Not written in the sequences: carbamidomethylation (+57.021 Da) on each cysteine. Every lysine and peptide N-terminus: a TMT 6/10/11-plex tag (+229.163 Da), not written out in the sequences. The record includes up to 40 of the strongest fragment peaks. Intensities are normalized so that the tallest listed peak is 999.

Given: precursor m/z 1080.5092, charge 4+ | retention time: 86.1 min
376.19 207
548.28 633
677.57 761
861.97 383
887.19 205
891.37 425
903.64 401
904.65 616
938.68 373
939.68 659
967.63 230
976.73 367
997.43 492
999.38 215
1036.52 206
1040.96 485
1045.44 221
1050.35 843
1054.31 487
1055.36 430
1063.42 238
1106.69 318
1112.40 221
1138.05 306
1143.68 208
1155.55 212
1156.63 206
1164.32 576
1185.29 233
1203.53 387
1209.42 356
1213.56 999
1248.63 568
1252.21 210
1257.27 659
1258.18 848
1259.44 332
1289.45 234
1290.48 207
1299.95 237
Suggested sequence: QAIDDDCNQTGQM(+15.99)TAGFLDWPQGTFASQVTLEGDK, 90%
Modified residues: oxidation on M13; Elemental formula: C179[13C]8H286N46[15N]2O65S2; Theoretical neutral mass: 4318.0200 Da; Precursor error: -2.9 ppm; Explained intensity: 48%; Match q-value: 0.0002; Source protein: Electron transfer flavoprotein subunit beta (ETFB, Q6UAQ8); Taxon: Sus scrofa
Peak identities: 376.19 y1, 548.28 y3, 677.57 y4, 887.19 b6, 891.37 y6, 1040.96 b17-H2O++, 1045.44 y17-H2O++, 1050.35 b17++, 1054.31 y17++, 1106.69 b18++, 1164.32 b19++, 1213.56 y20++, 1248.63 y21++, 1257.27 b20++, 1289.45 b9, 1290.48 b9 isotope

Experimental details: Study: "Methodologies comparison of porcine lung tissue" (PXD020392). Source organism: Sus scrofa domesticus. Recorded for this sample: material: lung tissue; tmt mix: control and hydrogen sulfide inhalation lung samples; fraction: fraction 4. Proteolytic enzyme: trypsin. The spectra come from Orbitrap Fusion Lumos, and fragmentation was by CID. Fragments were measured at unit resolution, so match them within 0.5 m/z.